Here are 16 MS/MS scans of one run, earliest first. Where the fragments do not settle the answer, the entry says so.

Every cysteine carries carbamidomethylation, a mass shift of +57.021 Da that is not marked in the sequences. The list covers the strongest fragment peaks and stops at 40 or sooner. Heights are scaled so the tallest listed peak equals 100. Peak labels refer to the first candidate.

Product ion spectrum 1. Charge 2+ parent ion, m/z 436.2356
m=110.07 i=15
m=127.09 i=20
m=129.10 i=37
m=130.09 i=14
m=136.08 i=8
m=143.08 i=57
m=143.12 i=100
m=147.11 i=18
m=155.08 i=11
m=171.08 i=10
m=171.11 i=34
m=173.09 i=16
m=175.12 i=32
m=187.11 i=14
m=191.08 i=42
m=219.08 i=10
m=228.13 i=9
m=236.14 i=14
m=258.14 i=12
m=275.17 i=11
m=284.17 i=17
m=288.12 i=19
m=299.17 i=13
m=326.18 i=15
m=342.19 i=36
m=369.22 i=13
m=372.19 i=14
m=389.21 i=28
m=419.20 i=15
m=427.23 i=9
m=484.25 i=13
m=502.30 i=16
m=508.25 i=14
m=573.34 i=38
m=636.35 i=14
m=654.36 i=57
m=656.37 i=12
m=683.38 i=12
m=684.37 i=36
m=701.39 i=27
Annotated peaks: 175.12 -> y1 +R, 369.22 -> y3 +PP, 656.37 -> y6 +SSL, 427.23 -> p-H2O++
Call: TNSSLPPR - good
Formula: C36H62N12O13
Precursor error: +0.8 ppm
Explained intensity: 7%
Protein's organism: Phaffia rhodozyma
Neutral mass: 870.457 Da
Order not shown by the fragments: T1-N2, S3-L5
Probable second peptide in the scan: AVQALNQK (2+, m/z 436.25): 147.11 -> y1, 171.11 -> b2, 275.17 -> y2, 299.17 -> b3, 389.21 -> y3, 502.30 -> y4, 573.34 -> y5, 701.39 -> y6

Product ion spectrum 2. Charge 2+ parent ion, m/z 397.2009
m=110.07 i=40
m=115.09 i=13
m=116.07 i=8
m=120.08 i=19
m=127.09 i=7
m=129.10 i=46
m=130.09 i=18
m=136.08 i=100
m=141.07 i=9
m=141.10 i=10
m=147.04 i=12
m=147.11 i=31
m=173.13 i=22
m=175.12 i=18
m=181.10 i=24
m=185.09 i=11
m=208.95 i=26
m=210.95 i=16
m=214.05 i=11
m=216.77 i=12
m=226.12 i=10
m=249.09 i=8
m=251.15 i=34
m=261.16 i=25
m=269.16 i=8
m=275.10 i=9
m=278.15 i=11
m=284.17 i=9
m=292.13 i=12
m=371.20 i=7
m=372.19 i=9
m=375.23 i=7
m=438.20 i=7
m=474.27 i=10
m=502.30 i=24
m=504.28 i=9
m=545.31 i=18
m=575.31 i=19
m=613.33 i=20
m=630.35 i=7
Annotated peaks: 147.11 -> y1 +K, 278.15 -> y2 +M, 474.27 -> y4 +PV, 545.31 -> y5 +A, 249.09 -> b2 +TM[+15.9949], 129.10 -> y1-H2O, 130.09 -> y1-NH3, 185.09 -> b2-CH4SO, 292.13 -> a3
Call: TM[+15.9949]APVMK - good
Formula: C33H60N8O10S2
Precursor error: -0.2 ppm
Explained intensity: 23%
Protein's organism: Phaffia rhodozyma
Neutral mass: 792.387 Da
Order not shown by the fragments: T1-M2, P4-V5

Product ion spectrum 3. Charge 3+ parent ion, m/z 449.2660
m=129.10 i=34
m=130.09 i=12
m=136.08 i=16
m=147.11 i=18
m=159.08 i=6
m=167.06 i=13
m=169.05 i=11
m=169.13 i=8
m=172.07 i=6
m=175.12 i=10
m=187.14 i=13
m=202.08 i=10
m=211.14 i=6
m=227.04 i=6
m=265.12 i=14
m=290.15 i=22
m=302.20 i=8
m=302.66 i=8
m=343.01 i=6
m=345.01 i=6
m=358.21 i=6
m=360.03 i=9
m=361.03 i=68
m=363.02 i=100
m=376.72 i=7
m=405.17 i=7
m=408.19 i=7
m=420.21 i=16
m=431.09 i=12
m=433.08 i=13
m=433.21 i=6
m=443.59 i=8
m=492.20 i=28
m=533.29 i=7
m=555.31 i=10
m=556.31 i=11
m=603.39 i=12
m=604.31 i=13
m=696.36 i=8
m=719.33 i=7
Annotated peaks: 147.11 -> y1 +K, 603.39 -> y5, 302.20 -> y5++, 129.10 -> y1-H2O, 130.09 -> y1-NH3, 443.59 -> p-NH3+++
Call: K[+114.0429]DEKKPLFVK - speculative; or KDEKK[+114.0429]PLFVK - speculative; or KDEK[+114.0429]KPLFVK - speculative
Neutral mass: 1344.776 Da

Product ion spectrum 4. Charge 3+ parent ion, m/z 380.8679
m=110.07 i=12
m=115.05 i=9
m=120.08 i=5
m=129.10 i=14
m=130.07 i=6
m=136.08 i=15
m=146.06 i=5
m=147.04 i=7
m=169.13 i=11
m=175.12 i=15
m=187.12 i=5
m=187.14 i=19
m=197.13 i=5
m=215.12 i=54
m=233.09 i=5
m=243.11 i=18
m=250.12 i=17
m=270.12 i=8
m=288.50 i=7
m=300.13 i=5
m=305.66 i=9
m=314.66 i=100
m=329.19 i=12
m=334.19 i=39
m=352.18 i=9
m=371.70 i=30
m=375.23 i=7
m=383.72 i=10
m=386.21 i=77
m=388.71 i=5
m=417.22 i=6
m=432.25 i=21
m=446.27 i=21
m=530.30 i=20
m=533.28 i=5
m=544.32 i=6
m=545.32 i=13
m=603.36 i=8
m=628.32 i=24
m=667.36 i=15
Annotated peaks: 175.12 -> y1 +R, 417.22 -> y3 +QN, 530.30 -> y4 +L, 667.36 -> y5 +H, 334.19 -> y5++, 383.72 -> y6++ +V, 432.25 -> y7++ +P, 288.50 -> y7+++, 250.12 -> a2, 110.07 -> immonium H, 136.08 -> immonium Y
Call: NYPVHLQNR - firm
Formula: C50H77N17O14
Precursor error: -1.5 ppm
Explained intensity: 26%
Protein's organism: Phaffia rhodozyma
Neutral mass: 1139.582 Da
Order not shown by the fragments: N1-Y2, Q7-N8

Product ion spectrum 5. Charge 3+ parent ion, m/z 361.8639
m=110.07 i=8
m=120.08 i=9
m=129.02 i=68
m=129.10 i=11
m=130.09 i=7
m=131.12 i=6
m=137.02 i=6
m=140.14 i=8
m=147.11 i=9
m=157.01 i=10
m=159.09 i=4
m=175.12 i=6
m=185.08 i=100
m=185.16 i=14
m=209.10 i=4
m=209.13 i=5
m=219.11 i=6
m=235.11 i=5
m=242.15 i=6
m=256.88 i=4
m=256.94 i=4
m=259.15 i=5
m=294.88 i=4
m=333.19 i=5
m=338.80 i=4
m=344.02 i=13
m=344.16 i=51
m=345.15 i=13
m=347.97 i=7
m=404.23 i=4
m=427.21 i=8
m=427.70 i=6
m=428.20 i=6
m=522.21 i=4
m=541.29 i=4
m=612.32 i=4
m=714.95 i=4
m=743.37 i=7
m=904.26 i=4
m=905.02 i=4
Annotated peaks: 147.11 -> y1 +K, 333.19 -> y2 +W, 404.23 -> y3 +A, 541.29 -> y4 +H, 612.32 -> y5 +A, 743.37 -> y6 +M, 129.10 -> y1-H2O, 130.09 -> y1-NH3, 427.70 -> y7-NH3++, 185.16 -> a2, 110.07 -> immonium H, 159.09 -> immonium W, 428.20 -> y7-NH3++ iso1
Call: VLQMAHAWK - firm
Formula: C50H78N14O11S
Precursor error: +0.3 ppm
Explained intensity: 20%
Protein's organism: Phaffia rhodozyma
Neutral mass: 1082.570 Da
Order not shown by the fragments: V1-Q3

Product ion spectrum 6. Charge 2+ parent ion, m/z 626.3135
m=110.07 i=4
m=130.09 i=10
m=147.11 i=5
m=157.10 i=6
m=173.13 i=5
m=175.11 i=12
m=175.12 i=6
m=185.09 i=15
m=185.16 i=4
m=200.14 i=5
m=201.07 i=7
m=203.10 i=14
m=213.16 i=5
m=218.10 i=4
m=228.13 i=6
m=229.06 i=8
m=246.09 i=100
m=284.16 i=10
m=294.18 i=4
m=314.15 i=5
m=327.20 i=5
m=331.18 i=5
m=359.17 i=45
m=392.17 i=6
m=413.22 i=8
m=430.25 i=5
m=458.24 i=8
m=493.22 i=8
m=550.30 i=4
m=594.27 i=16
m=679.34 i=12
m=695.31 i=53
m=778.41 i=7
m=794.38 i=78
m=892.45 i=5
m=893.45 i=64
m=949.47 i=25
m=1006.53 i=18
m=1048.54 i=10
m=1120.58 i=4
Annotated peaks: 175.12 -> y1 +R, 392.17 -> y3 +GC, 493.22 -> y4 +T, 594.27 -> y5 +T, 695.31 -> y6 +T, 794.38 -> y7 +V, 893.45 -> y8 +V, 1006.53 -> y9 +I, 1120.58 -> y10 +N, 246.09 -> b2 +MN, 359.17 -> b3 +I, 458.24 -> b4 +V, 229.06 -> b2-NH3, 218.10 -> a2, 331.18 -> a3, 430.25 -> a4, 185.16 -> internal IV-CO, 200.14 -> internal NI-CO, 213.16 -> internal IV, 228.13 -> internal NI, 327.20 -> internal NIV
Call: MNIVVTTTGCR - firm
Formula: C50H90N16O17S2
Precursor error: +1.1 ppm
Explained intensity: 73%
Protein's organism: Phaffia rhodozyma
Neutral mass: 1250.612 Da
Order not shown by the fragments: G9-C10
Probable second peptide in the scan: TTVGNVEQQFK (2+, m/z 625.82): 147.11 -> y1, 203.10 -> b2, 294.18 -> y2, 550.30 -> y4, 679.34 -> y5, 778.41 -> y6, 892.45 -> y7, 949.47 -> y8, 1048.54 -> y9

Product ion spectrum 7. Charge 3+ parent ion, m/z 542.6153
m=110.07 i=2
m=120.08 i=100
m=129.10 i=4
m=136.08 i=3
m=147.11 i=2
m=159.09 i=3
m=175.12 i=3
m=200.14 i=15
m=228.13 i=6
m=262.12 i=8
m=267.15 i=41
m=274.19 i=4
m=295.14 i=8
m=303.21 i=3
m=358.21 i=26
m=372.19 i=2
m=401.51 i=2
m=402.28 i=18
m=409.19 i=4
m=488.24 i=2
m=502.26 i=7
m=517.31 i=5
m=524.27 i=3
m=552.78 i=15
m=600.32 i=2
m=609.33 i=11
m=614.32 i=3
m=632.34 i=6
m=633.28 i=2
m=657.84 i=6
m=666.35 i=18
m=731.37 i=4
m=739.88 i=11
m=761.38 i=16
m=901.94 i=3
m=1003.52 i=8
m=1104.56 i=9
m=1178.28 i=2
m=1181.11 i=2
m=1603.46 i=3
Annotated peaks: 147.11 -> y1 +K, 303.21 -> y2 +R, 402.28 -> y3 +V, 517.31 -> y4 +D, 632.34 -> y5 +D, 761.38 -> y6 +E, 1003.52 -> y7 +K[+114.0429], 502.26 -> y7++, 1104.56 -> y8 +T, 552.78 -> y8++, 609.33 -> y9++ +L, 666.35 -> y10++ +N, 739.88 -> y11++ +F, 295.14 -> b2 +FF, 409.19 -> b3 +N, 129.10 -> y1-H2O, 614.32 -> y5-H2O, 372.19 -> y6-H2O++, 600.32 -> y9-H2O++, 657.84 -> y10-NH3++, 267.15 -> a2, 200.14 -> internal NL-CO, 228.13 -> internal NL, 262.12 -> internal FN, 120.08 -> immonium F
Call: FFNLTK[+114.0429]EDDVRK - firm
Formula: C72H112N20O23
Precursor error: +1.9 ppm
Explained intensity: 84%
Protein's organism: Phaffia rhodozyma
Neutral mass: 1624.824 Da
Order not shown by the fragments: none

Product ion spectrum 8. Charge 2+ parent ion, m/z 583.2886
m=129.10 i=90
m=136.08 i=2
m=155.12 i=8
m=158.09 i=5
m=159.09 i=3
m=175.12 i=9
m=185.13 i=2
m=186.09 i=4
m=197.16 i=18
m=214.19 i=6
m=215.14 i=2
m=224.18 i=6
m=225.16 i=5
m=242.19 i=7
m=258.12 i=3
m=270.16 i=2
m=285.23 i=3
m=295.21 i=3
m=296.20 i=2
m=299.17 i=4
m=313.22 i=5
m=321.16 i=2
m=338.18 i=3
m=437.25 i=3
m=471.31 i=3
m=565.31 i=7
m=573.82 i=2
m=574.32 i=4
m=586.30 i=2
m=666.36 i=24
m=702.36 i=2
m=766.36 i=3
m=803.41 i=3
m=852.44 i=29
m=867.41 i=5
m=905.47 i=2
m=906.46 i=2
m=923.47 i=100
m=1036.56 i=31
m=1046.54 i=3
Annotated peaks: 766.36 -> y8, 867.41 -> y9 +T, 186.09 -> b2 +NA, 299.17 -> b3 +L, 129.10 -> y1-H2O, 702.36 -> y8-CH4SO, 803.41 -> y9-CH4SO, 158.09 -> a2
Call: NALTGLM[+15.9949]MGGGK - tentative; or NALTGLMM[+15.9949]GGGK - tentative
Protein's organism: Phaffia rhodozyma
Neutral mass: 1164.563 Da
Probable second peptide in the scan: KIAWTQVYR (2+, m/z 582.83): 175.12 -> y1, 242.19 -> b2, 313.22 -> b3, 338.18 -> y2, 437.25 -> y3, 565.31 -> y4, 666.36 -> y5, 852.44 -> y6, 923.47 -> y7, 1036.56 -> y8

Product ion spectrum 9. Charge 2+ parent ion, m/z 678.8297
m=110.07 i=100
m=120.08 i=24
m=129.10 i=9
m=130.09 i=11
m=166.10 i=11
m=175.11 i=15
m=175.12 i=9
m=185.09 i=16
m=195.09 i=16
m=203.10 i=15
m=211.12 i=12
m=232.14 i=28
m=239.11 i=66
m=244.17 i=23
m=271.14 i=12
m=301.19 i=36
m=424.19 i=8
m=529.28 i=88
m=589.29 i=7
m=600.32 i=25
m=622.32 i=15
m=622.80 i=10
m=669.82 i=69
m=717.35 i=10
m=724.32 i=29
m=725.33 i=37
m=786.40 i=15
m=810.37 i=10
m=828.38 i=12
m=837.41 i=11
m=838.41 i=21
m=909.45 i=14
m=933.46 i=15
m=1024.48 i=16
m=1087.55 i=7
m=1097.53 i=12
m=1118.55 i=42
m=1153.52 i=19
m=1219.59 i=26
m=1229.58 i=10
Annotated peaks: 244.17 -> y2 +PK, 301.19 -> y3 +G, 529.28 -> y5 +PM, 600.32 -> y6 +A, 786.40 -> y7 +W, 933.46 -> y8 +F, 1118.55 -> y10 +GQ, 1219.59 -> y11 +T, 239.11 -> b2 +HT, 424.19 -> b4 +GQ, 828.38 -> b7 +FWA, 129.10 -> y1-H2O, 130.09 -> y1-NH3, 810.37 -> b7-H2O, 211.12 -> a2, 669.82 -> p-H2O++, 110.07 -> immonium H, 120.08 -> immonium F
Call: HTGQFWAPMGPK - firm
Formula: C63H89N17O15S
Precursor error: +0.3 ppm
Explained intensity: 64%
Protein's organism: Phaffia rhodozyma
Neutral mass: 1355.645 Da
Order not shown by the fragments: G3-Q4, P8-M9, P11-K12

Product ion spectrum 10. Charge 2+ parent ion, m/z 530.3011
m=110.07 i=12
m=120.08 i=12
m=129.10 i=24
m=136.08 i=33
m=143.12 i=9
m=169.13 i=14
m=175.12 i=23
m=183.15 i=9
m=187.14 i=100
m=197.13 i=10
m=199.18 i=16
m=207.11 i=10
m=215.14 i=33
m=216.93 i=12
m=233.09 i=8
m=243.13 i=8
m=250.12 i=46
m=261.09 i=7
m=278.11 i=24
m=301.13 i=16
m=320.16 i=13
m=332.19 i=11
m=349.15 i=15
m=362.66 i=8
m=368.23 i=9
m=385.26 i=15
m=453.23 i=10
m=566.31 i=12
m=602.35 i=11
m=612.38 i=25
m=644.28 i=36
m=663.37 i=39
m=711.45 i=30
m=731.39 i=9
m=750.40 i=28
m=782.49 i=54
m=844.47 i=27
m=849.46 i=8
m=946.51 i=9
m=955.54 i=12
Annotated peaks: 175.12 -> y1 +R, 385.26 -> y3 +PL, 612.38 -> y5 +NI, 711.45 -> y6 +V, 782.49 -> y7 +A, 278.11 -> b2 +NY, 349.15 -> b3 +A, 368.23 -> y3-NH3, 261.09 -> b2-NH3, 250.12 -> a2, 136.08 -> immonium Y
Call: NYAVNIPLR - firm
Formula: C48H78N14O13
Precursor error: +0.3 ppm
Explained intensity: 35%
Protein's organism: Phaffia rhodozyma
Neutral mass: 1058.588 Da
Order not shown by the fragments: N1-Y2, N5-I6, P7-L8

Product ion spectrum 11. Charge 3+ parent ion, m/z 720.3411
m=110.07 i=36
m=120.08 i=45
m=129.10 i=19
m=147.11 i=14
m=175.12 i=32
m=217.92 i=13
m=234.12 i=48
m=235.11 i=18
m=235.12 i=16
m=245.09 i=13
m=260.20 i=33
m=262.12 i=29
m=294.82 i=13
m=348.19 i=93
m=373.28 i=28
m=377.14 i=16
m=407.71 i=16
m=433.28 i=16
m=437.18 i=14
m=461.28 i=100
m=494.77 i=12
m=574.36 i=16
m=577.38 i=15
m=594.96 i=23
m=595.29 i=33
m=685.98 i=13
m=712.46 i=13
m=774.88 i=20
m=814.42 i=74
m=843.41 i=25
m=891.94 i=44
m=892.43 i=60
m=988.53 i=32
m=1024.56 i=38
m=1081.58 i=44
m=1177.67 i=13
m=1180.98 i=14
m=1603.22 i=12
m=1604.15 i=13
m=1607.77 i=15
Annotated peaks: 175.12 -> y1 +R, 814.42 -> y6, 407.71 -> y6++, 1024.56 -> y8 +PL, 1081.58 -> y9 +G, 774.88 -> y13++, 843.41 -> y14++ +H, 891.94 -> y15++ +P, 594.96 -> y15+++, 262.12 -> b2 +NF, 377.14 -> b3 +D, 245.09 -> b2-NH3, 234.12 -> a2, 235.12 -> internal PH, 437.18 -> internal DPHS, 110.07 -> immonium H, 120.08 -> immonium F, 595.29 -> y15+++ iso1, 892.43 -> y15++ iso1
Call: NFDPHSDQHGPLPLNWER - good
Formula: C96H135N29O29
Precursor error: +1.6 ppm
Explained intensity: 55%
Protein's organism: Phaffia rhodozyma
Neutral mass: 2158.001 Da
Order not shown by the fragments: N1-F2, S6-H9, P11-L12, P13-E17

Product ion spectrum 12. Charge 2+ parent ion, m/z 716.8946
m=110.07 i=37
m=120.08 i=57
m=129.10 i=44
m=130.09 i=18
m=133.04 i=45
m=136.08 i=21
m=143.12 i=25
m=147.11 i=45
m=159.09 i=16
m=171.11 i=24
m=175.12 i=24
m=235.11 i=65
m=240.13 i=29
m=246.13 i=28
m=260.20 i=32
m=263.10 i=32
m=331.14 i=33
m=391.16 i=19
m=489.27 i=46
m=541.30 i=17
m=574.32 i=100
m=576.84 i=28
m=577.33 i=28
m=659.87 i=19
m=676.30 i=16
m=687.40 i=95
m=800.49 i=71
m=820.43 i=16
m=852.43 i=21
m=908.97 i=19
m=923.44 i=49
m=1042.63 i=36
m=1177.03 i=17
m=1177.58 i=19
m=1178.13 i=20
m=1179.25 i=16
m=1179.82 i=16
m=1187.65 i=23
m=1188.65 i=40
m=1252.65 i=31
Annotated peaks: 147.11 -> y1 +K, 260.20 -> y2 +I, 574.32 -> y5 +GQE, 687.40 -> y6 +I, 800.49 -> y7 +I, 1042.63 -> y8 +K[+114.0429], 263.10 -> b2 +DF, 391.16 -> b3 +Q, 129.10 -> y1-H2O, 130.09 -> y1-NH3, 576.84 -> y9-H2O++, 577.33 -> y9-NH3++, 235.11 -> a2, 143.12 -> internal IG-CO, 171.11 -> internal IG, 120.08 -> immonium F
Call: DFQK[+114.0429]IIGQEIK - firm
Formula: C64H105N17O20
Precursor error: +1.7 ppm
Explained intensity: 54%
Protein's organism: Phaffia rhodozyma
Neutral mass: 1431.775 Da
Order not shown by the fragments: D1-F2, G7-E9

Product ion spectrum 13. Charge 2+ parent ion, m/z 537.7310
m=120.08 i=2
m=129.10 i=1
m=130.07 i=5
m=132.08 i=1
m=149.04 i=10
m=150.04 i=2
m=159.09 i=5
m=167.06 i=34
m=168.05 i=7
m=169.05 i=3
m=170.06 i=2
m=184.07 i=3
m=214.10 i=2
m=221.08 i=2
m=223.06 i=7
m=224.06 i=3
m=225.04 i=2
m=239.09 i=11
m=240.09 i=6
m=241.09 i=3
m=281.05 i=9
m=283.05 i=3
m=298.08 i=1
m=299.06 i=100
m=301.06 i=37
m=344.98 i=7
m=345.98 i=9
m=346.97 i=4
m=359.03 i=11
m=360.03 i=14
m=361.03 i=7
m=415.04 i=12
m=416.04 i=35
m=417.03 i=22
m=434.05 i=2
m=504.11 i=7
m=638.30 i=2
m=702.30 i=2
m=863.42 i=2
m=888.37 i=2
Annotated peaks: 702.30 -> y5, 888.37 -> y6 +W, 129.10 -> y1-H2O, 638.30 -> y5-CH4SO, 120.08 -> immonium F, 159.09 -> immonium W
Call: WWM[+15.9949]CFTK - good
Formula: C51H67N11O11S2
Precursor error: +1.1 ppm
Explained intensity: 4%
Protein's organism: Phaffia rhodozyma
Neutral mass: 1073.447 Da
Order not shown by the fragments: M3-K7

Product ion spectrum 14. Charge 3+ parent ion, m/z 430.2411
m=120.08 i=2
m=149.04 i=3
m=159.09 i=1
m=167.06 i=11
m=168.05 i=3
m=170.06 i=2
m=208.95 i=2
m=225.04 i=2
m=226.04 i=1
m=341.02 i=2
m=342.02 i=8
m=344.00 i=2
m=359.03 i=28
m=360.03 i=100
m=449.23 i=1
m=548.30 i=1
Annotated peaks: 120.08 -> immonium F
Call: VMNLFLSSHIK - tentative
Neutral mass: 1287.701 Da

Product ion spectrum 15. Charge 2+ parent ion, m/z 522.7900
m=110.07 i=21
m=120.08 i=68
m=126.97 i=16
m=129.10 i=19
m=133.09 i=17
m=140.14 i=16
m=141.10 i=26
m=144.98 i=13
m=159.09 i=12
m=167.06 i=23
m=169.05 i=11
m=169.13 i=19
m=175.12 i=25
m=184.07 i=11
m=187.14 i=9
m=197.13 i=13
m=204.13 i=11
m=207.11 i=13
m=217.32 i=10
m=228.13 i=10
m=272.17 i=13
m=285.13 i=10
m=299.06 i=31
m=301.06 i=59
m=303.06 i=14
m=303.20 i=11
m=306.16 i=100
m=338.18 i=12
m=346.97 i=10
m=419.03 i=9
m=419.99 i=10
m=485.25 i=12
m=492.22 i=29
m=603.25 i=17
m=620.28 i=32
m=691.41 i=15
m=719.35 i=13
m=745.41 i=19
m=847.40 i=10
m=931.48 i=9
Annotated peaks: 204.13 -> y2 +GK, 303.20 -> y3 +V, 745.41 -> y7, 931.48 -> y8 +W, 129.10 -> y1-H2O, 272.17 -> a2, 159.09 -> immonium W
Call: IWDDVLVGK - good
Formula: C49H77N11O14
Precursor error: +0.3 ppm
Explained intensity: 12%
Protein's organism: Phaffia rhodozyma
Neutral mass: 1043.565 Da
Order not shown by the fragments: D3-L6, G8-K9
Probable second peptide in the scan: FSLHFSQVQADMR (3+, m/z 522.59): 175.12 -> y1, 306.16 -> y2, 485.25 -> b4, 492.22 -> y4, 620.28 -> y5, 719.35 -> b6, 847.40 -> b7

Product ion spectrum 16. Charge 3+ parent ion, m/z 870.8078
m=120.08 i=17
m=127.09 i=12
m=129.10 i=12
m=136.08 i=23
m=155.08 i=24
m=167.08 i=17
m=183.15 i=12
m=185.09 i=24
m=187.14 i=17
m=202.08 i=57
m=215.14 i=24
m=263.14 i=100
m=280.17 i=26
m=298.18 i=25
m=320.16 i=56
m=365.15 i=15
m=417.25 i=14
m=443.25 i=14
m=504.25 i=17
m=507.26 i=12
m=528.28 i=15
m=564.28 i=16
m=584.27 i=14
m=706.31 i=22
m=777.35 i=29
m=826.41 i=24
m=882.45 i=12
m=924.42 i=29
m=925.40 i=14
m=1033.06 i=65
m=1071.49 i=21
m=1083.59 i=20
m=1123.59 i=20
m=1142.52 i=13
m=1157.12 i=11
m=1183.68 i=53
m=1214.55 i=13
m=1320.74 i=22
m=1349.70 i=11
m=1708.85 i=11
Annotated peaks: 1183.68 -> y10, 1320.74 -> y11 +H, 1033.06 -> y18++, 1083.59 -> y19++ +T, 1157.12 -> y20++ +F, 185.09 -> b2 +PS, 298.18 -> b3 +L, 167.08 -> b2-H2O, 280.17 -> b3-H2O, 528.28 -> b5-H2O, 120.08 -> immonium F
Call: PSLFTPQTFGTIHPLSQTQLQIR - good
Formula: C119H188N32O34
Precursor error: +1.9 ppm
Explained intensity: 31%
Protein's organism: Phaffia rhodozyma
Neutral mass: 2609.402 Da
Order not shown by the fragments: P1-S2, P6-I12, P14-R23

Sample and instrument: The sample derives from Phaffia rhodozyma. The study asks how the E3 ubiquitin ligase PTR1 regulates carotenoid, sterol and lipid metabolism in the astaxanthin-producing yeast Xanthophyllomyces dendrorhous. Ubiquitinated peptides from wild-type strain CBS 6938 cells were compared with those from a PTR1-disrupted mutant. Proteins were extracted from 12 h cultures in urea buffer, alkylated with iodoacetamide, digested with trypsin and desalted on C18. K-ε-GG peptides were enriched by antibody. Analysis used nanoLC C18 on a Q Exactive HF-X in positive mode, DDA top20 with HCD. The proteins were cleaved with trypsin. The measurements used Q Exactive HF-X as the mass spectrometer and HCD for fragmentation.